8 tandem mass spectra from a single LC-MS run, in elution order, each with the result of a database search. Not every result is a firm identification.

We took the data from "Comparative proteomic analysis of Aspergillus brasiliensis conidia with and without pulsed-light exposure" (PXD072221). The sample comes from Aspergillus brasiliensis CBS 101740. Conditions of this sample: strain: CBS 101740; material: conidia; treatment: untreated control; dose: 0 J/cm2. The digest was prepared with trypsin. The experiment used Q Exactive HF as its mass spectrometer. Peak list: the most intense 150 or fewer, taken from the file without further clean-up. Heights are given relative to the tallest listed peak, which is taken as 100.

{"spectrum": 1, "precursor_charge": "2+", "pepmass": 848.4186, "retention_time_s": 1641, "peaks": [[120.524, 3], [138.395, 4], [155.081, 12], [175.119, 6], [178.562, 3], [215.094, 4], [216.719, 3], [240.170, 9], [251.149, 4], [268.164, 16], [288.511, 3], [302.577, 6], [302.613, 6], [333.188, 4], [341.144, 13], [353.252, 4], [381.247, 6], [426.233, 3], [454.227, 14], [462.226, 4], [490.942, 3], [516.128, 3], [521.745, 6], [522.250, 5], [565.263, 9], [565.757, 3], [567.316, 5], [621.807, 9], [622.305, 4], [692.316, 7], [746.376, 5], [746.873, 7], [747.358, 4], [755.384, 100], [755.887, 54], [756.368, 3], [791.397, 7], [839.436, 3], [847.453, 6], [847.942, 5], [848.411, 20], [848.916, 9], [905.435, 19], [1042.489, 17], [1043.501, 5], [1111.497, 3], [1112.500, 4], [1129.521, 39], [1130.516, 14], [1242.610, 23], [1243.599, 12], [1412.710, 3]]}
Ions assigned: -
What it could be: no reliable match
Observed mass: 1694.823 Da

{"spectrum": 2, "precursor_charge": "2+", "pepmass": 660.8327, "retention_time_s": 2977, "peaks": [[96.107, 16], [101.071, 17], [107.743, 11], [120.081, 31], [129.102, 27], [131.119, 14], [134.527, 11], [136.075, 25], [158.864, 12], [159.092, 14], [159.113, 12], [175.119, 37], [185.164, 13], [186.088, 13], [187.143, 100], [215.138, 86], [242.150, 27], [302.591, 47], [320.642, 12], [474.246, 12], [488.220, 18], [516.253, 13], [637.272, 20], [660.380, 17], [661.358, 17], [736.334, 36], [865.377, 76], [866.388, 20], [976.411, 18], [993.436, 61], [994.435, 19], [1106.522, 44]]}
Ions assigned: y1 175.119; y4 474.246; y5 637.272; y6 736.334; y7 865.377; y8 993.436; y9 1106.522; b2 215.138; y8-NH3 976.411; y8-H2O++ 488.220; a2 187.143; int. NA 186.088; int. LQ 242.150; Q immonium 101.071; y7 iso1 866.388; y8 iso1 994.435
What it could be:
#1 TLLQEVM[+31.9898]NNAR [90%]
Mass error: +0.4 ppm
Intensity explained: 67%
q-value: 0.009
Protein: Nephrocystin 3-like N-terminal domain-containing protein (ASPBRDRAFT_162737, A0A1L9U5M6)
Observed mass: 1319.651 Da

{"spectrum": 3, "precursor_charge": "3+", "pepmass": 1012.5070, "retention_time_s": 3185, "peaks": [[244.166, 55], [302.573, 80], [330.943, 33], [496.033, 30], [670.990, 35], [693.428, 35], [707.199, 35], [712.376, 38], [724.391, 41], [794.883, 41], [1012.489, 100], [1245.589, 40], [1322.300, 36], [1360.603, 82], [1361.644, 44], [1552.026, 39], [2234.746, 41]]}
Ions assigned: y2 244.166; y13++ 724.391; b7 693.428; b11 1245.589
What it could be:
#1 GGRPIVIC[+57.0215]NYDDPEFSAAQTEKIEVPK isolated at M+2 [60%]
#2 anything else [40%]
Observed mass: 3034.499 Da (M+2 peak)

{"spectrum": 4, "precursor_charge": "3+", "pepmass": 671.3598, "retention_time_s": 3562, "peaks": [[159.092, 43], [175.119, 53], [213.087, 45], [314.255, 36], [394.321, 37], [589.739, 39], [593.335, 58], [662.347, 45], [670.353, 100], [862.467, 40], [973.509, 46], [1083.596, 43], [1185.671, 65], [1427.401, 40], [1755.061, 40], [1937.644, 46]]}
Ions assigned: y1 175.119; y8 973.509; y10 1185.671; y10++ 593.335; y15++ 862.467; W immonium 159.092
What it could be:
#1 WTPEVNVLVLQGDKEQR isolated at M+1 [90%]
Intensity explained: 39%
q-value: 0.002
Protein: Uncharacterized protein (ASPBRDRAFT_39781, A0A1L9USK6)
Observed mass: 2011.058 Da (M+1 peak)

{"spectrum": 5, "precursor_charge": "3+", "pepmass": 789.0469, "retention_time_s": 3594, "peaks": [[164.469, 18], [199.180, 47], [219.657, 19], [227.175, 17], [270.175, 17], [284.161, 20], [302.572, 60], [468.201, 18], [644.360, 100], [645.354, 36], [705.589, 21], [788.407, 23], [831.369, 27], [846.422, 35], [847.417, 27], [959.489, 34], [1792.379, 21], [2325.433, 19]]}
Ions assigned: y6 644.360; y8 846.422; y9 959.489; b2 227.175; b8 831.369; a2 199.180; int. PSV 284.161
What it could be:
#1 ILSGEEDSLGDTSTLSDPSVVDK isolated at M+1 [60%]
#2 anything else [40%]
Observed mass: 2364.119 Da (M+1 peak)

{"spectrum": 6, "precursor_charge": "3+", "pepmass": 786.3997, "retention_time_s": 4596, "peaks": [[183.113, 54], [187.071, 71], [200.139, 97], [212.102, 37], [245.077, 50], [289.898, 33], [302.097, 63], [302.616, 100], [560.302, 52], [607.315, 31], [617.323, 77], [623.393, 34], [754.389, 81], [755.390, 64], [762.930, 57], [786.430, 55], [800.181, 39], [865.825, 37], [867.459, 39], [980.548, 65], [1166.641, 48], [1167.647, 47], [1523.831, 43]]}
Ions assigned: y6 560.302; y7 617.323; y8 754.389; y9 867.459; y10 980.548; y12 1166.641; y15 1523.831; a2 200.139; int. GE 187.071; int. ED 245.077; int. GED 302.097; y8 iso1 755.390; y12 iso1 1167.647
What it could be:
#1 QVGEDESSPLFSVLLHGPTASGK isolated at M+2 [90%]
Intensity explained: 63%
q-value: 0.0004
Protein: Vesicular-fusion protein SEC18 (ASPBRDRAFT_51665, A0A1L9UWL6)
Observed mass: 2356.177 Da (M+2 peak)

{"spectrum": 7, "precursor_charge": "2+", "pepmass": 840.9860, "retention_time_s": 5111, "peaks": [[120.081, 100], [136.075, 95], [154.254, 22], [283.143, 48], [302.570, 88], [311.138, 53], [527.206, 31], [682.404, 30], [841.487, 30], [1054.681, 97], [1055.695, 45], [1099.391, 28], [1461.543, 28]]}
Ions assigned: y10 1054.681; b2 311.138; b4 527.206; a2 283.143; F immonium 120.081; Y immonium 136.075
What it could be:
#1 YFDTVPLASSLLILK isolated at M+1 [60%]
#2 anything else [40%]
Observed mass: 1679.957 Da (M+1 peak)

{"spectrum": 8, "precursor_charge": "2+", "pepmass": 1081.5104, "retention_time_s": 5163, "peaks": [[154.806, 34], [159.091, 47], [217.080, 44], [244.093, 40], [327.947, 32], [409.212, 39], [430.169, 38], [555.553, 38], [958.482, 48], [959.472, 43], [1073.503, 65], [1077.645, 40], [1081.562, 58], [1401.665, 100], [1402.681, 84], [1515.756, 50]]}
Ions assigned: y3 409.212; y8 958.482; y9 1073.503; y12 1401.665; b2 217.080; int. EN 244.093; int. NEW 430.169; W immonium 159.091
What it could be:
#1 SENEWLSQLDSFTTLDFK isolated at M+2 [75%]
#2 SEN[+0.9840]EWLSQLDSFTTLDFK isolated at M+1 [10%]
Deamidation and a 13C precursor both add about 1 Da.
Protein: glutamate--tRNA ligase (ASPBRDRAFT_157151, A0A1L9UCD9)
Observed mass: 2161.006 Da (M+2 peak)